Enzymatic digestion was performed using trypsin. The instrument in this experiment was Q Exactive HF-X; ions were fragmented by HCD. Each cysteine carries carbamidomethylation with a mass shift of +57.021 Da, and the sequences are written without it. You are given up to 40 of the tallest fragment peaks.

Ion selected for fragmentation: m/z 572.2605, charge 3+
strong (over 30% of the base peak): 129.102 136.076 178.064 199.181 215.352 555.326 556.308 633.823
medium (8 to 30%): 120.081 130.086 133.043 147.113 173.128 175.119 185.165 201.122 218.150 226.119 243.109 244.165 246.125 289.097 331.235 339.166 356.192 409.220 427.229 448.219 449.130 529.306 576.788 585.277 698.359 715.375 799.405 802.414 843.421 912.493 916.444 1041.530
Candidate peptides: {"CQCPQELTLHQ[Deamidated]SGR": 0.95}
Molecular formula: C68H111N23O25S2
Intensity explained: 25%
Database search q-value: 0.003
Neutral mass: 1713.760 Da
Order not shown by the fragments: C1-Q2, P4-Q5, Q11-G13
Fragment matches:
175.119 y1 +R
448.219 y4 +Q[Deamidated]SG
585.277 y5 +H
698.359 y6 +L
799.405 y7 +T
912.493 y8 +L
1041.530 y9 +E
633.823 y11^2 +PQ
289.097 b2 +CQ
449.130 b3 +C
576.788 y10-17^2
133.043 a1